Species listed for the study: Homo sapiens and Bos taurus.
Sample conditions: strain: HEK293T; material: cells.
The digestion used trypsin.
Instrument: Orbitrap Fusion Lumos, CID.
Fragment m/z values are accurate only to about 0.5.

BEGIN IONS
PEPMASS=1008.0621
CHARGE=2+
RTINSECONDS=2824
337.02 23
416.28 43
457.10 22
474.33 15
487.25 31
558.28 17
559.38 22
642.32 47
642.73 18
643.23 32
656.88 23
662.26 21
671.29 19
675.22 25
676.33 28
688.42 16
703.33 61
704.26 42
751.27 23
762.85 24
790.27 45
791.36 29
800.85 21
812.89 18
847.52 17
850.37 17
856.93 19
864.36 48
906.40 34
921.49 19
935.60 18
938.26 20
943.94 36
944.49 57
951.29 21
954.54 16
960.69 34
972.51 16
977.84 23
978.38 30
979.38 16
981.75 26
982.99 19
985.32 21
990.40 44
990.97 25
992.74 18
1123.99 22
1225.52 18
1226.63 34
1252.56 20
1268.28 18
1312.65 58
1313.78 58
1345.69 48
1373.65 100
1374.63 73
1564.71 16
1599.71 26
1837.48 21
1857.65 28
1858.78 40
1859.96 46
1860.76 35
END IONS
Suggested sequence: (+42.01)-SK(+229.16)SESPK(+229.16)EPEQLR, 0.98
Elemental formula: C81[13C]8H149N21[15N]2O29
Calculated mass: 2014.1101 Da
Intensity explained: 38%
Backbone bonds with an ion: 7 of 12
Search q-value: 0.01
Peak annotations:
m/z 1373.65: b_8
m/z 1374.63: b_8 M+1
m/z 703.33: b_4
m/z 1313.78: y_9 M+1
m/z 1312.65: y_9
m/z 864.36: b_11^2
m/z 642.32: y_5
m/z 790.27: b_5
m/z 416.28: y_3
m/z 943.94: y_12^2
m/z 1226.63: b_7-H2O
m/z 487.25: b_2
m/z 791.36: b_5 M+1
m/z 1599.71: b_10
m/z 656.88: y_9^2
m/z 1225.52: y_8